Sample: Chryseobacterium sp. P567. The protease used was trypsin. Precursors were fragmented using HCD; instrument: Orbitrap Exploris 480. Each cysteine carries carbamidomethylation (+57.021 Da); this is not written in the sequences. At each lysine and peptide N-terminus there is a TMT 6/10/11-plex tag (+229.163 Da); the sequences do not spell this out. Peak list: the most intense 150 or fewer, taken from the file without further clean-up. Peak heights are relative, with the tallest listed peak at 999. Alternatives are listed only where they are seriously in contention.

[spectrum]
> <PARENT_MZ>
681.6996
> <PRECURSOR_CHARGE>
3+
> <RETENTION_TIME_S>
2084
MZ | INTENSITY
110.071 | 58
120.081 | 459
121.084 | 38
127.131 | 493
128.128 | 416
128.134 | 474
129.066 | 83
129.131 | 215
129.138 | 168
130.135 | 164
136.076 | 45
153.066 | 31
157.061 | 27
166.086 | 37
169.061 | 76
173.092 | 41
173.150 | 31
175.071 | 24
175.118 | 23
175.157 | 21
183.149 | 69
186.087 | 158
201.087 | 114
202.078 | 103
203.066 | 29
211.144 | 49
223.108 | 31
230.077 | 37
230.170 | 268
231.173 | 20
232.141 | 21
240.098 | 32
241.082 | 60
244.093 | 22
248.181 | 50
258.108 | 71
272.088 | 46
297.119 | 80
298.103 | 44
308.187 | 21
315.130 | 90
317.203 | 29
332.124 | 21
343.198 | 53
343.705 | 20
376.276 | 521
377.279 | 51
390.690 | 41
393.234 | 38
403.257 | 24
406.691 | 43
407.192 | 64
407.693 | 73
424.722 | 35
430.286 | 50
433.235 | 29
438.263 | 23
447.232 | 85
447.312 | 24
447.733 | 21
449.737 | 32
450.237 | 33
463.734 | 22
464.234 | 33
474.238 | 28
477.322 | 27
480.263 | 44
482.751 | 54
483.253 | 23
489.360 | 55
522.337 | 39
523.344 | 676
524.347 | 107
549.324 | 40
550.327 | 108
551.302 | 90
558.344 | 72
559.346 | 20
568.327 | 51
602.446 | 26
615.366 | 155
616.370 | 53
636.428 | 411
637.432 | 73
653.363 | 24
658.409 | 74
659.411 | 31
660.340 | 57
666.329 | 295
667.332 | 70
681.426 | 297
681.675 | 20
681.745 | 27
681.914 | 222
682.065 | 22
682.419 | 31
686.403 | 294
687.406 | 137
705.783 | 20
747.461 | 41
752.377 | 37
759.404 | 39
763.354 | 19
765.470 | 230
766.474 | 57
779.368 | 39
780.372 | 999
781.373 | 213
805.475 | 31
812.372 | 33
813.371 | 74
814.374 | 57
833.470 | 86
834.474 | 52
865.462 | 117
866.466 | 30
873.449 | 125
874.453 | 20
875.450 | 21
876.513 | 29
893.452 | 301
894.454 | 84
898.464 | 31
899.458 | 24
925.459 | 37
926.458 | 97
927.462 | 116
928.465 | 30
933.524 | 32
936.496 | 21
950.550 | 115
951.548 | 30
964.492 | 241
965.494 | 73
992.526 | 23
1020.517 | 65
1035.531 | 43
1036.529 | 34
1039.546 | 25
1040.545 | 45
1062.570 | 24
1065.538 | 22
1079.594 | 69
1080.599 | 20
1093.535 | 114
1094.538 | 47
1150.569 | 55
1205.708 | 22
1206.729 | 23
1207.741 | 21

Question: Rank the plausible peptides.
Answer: YSADNIAEGQELFK (0.99)

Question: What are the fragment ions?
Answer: 120.081 [Imm-F]; 121.084 [Imm-F M+1]; 127.131 [reporter ion]; 128.128 [reporter ion]; 128.134 [reporter ion]; 129.131 [reporter ion]; 129.138 [reporter ion]; 130.135 [reporter ion]; 136.076 [Imm-Y]; 173.092 [int AE-CO]; 186.087 [int GQ]; 201.087 [int AE]; 230.077 [int DN]; 230.170 [whole tag]; 231.173 [whole tag M+1]; 240.098 [int QE-H2O]; 258.108 [int QE]; 297.119 [int EGQ-H2O]; 315.130 [int EGQ]; 376.276 [y1]; 377.279 [y1 M+1]; 393.234 [b1]; 438.263 [y5-H2O++]; 480.263 [b2]; 523.344 [y2]; 524.347 [y2 M+1]; 551.302 [b3]; 636.428 [y3]; 637.432 [y3 M+1]; 666.329 [b4]; 667.332 [b4 M+1]; 747.461 [y4-H2O]; 752.377 [a5]; 765.470 [y4]; 766.474 [y4 M+1]; 780.372 [b5]; 781.373 [b5 M+1]; 865.462 [a6]; 866.466 [a6 M+1]; 875.450 [b6-H2O]; 893.452 [b6]; 894.454 [b6 M+1]; 933.524 [y6-NH3]; 936.496 [a7]; 950.550 [y6]; 951.548 [y6 M+1]; 964.492 [b7]; 965.494 [b7 M+1]; 1062.570 [y7-NH3]; 1065.538 [a8]; 1079.594 [y7]; 1080.599 [y7 M+1]; 1093.535 [b8]; 1094.538 [b8 M+1]